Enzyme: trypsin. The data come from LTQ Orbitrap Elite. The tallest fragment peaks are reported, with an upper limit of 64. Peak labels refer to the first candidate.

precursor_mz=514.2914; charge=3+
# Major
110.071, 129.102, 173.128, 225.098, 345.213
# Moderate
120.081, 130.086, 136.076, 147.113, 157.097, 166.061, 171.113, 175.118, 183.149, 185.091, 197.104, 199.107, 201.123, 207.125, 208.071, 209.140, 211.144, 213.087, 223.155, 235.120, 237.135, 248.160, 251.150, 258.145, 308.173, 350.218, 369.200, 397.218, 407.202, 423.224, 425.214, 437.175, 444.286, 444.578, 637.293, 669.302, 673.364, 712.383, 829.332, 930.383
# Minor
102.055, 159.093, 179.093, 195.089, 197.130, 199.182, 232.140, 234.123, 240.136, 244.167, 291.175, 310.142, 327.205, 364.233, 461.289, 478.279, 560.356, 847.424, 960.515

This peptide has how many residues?
Its length is 14 residues.

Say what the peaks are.
147.113 y1 | 248.160 y2 | 345.213 y3 | 444.286 y4 | 291.175 y5++ | 201.123 b2 | 425.214 b4 | 637.293 b6 | 847.424 b8 | 960.515 b9 | 129.102 y1-H2O | 130.086 y1-NH3 | 327.205 y3-H2O | 407.202 b4-H2O | 310.142 b6-H2O++ | 173.128 a2 | 397.218 a4 | 350.218 internal IHV | 364.233 internal LIH | 423.224 internal PDPL | 437.175 internal SHPD | 461.289 internal PLIH | 560.356 internal PLIHV | 673.364 internal PDPLIH | 110.071 imm. H

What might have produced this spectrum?
TVSHPDPLIHVPTK
Probability correct: 0.99

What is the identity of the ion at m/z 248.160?
The identity of the m/z 248.160 peak is y2: the last 2 residues (TK), charge 1+.

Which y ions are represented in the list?
y1, y2, y3, y4 and y5.

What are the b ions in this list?
b2, b4, b6, b8 and b9.